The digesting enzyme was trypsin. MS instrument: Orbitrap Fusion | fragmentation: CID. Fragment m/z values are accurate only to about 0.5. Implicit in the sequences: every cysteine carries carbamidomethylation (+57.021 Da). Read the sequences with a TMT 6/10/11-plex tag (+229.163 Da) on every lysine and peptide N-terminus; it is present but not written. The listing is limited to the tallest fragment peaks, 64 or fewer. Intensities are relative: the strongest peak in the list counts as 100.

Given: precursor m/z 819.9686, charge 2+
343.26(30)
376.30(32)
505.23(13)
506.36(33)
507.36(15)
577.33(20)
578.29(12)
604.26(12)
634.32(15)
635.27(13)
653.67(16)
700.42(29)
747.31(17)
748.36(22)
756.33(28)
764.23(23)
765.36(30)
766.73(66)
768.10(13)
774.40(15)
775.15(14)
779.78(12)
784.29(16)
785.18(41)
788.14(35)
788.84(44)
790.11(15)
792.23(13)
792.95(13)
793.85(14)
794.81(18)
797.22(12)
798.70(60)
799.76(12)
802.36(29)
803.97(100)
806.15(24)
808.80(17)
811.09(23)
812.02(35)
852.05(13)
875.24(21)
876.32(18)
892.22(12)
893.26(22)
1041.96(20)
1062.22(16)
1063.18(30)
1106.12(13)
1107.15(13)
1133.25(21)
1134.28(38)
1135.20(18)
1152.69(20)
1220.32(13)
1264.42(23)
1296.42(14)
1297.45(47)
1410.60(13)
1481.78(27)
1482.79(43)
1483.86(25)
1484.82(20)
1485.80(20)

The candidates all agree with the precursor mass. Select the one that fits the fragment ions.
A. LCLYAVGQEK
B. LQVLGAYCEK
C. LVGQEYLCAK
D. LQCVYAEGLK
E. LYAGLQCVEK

E

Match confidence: firm
Matched peaks: y(1) (376.30), y(2) (505.23), y(3) (604.26), b(1) (343.26), b(2) (506.36), b(3) (577.33), b(4) (634.32), prec-H2O(2+) (811.09), b(2) isotope (507.36)